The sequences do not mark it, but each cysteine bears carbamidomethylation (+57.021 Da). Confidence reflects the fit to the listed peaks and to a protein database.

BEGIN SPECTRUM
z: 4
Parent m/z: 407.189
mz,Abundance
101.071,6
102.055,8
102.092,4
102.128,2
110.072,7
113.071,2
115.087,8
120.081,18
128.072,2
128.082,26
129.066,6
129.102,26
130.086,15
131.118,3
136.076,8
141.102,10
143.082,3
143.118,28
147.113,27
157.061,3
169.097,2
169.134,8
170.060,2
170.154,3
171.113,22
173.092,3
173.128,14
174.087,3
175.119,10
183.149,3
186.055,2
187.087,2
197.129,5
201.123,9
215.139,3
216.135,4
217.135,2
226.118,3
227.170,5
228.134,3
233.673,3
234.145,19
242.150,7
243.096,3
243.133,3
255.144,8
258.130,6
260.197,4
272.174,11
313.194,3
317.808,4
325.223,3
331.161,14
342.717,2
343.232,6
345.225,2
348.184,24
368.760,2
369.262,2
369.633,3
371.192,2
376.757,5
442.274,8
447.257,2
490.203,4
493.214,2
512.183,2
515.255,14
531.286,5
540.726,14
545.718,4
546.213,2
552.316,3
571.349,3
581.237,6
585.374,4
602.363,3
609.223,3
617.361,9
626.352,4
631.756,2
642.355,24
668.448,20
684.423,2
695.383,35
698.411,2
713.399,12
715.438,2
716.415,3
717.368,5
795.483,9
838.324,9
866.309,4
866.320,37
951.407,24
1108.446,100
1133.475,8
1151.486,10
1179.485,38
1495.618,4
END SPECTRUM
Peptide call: LQEAEEQIEAVNSK, carrying a calcium ion in place of two protons (+37.947 Da) at an undetermined site 90%
Measured neutral mass: 1624.727 Da
What each peak is: imm(Q) at 101.071 | imm(E) at 102.055 | y1-18 at 129.102 | y1-17 at 130.086 | y1 at 147.113 | y2-18 at 216.135 | y2 at 234.145 | b2 at 242.150 | y3-17 at 331.161 | y3 at 348.184 | b3 at 371.192 | y4 at 447.257 | b5 at 609.223 | a7 at 838.324 | b7 at 866.320 | b9 at 1108.446 | a10 at 1151.486 | b10 at 1179.485 | y13-17 at 1495.618

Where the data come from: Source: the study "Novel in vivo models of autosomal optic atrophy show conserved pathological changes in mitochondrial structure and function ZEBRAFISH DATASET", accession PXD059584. The sample material stems from Danio rerio. Sample details: material: larval heads. Digest: trypsin. The spectra were recorded on Q Exactive. Fragment peaks have been charge-reduced to 1+ wherever their charge could be determined.